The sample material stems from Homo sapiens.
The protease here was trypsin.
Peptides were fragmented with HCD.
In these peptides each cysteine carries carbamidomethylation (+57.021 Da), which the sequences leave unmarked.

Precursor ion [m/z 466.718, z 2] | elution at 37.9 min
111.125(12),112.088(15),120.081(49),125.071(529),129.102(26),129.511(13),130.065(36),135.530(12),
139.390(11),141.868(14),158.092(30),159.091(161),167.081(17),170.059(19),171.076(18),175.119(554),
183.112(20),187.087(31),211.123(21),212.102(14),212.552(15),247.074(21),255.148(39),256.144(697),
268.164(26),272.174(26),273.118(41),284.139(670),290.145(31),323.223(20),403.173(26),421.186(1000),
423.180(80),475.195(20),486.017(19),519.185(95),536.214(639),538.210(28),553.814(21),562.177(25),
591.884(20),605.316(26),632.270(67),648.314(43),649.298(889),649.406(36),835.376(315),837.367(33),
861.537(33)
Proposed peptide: PWLN[Deamidated]MDR
Confidence: 99%
Mods: deamidation on N4
Monoisotopic mass: 931.4222 Da
Intensity explained: 80%
Bonds covered: 6 of 6
From protein: Branched-chain-amino-acid aminotransferase, mitochondrial (BCAT2, O15382)
Organism: Homo sapiens
Precursor neutral mass: 931.421 Da
Assigned peaks:
y1 175.12
y2 290.15
y3 421.19
y4 536.21
y5 649.30
y6 835.38
b2 284.14
y1-NH3 158.09
y2-NH3 273.12
y3-H2O 403.17
y4-NH3 519.19
y5-NH3 632.27
a2 256.14
int. N[Deamidated]M 247.07
immonium R-NH3 112.09
immonium W 159.09